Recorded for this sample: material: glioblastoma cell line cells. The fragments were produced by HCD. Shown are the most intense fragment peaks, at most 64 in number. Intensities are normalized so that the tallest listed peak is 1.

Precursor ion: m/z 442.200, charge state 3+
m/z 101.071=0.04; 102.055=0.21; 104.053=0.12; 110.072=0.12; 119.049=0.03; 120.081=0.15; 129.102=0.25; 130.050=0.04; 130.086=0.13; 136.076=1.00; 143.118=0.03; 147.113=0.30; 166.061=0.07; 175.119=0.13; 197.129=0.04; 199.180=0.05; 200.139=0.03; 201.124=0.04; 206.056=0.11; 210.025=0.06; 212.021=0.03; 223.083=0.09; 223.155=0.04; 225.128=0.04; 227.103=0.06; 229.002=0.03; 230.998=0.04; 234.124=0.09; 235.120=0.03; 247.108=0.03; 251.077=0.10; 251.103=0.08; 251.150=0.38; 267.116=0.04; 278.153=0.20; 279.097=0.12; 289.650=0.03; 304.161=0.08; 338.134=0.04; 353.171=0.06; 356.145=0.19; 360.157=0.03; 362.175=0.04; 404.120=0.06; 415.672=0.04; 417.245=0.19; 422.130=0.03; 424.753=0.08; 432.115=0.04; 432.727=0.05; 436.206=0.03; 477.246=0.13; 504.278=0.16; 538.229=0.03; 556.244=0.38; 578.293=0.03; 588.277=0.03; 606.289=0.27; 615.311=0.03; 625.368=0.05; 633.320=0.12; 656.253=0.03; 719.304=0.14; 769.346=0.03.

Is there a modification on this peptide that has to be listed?
No reportable modification.

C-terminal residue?
Lysine, symbol K.

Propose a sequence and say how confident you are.
LHPEEYDYMK (prob. 99%)

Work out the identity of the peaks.
102.055 immonium E, 104.053 immonium M, 110.072 immonium H, 129.102 y1-H2O, 130.086 y1-NH3, 136.076 immonium Y, 147.113 y1, 223.155 a2, 227.103 int PE, 235.120 int HP, 251.103 int YD-CO, 251.150 b2, 278.153 y2, 279.097 int YD, 338.134 int PEE-H2O, 356.145 int PEE, 360.157 y5^2, 415.672 y6-H2O^2, 477.246 b4, 538.229 y4-H2O, 556.244 y4, 578.293 a5, 588.277 b5-H2O, 606.289 b5, 719.304 y5, 769.346 b6

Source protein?
Calumenin (CALU, O43852), residues 180 to 189.

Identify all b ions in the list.
b2, b4, b5 and b6.

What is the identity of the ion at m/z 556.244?
Assignment for m/z 556.244: y4, i.e. the last 4 residues (DYMK), charge 1+.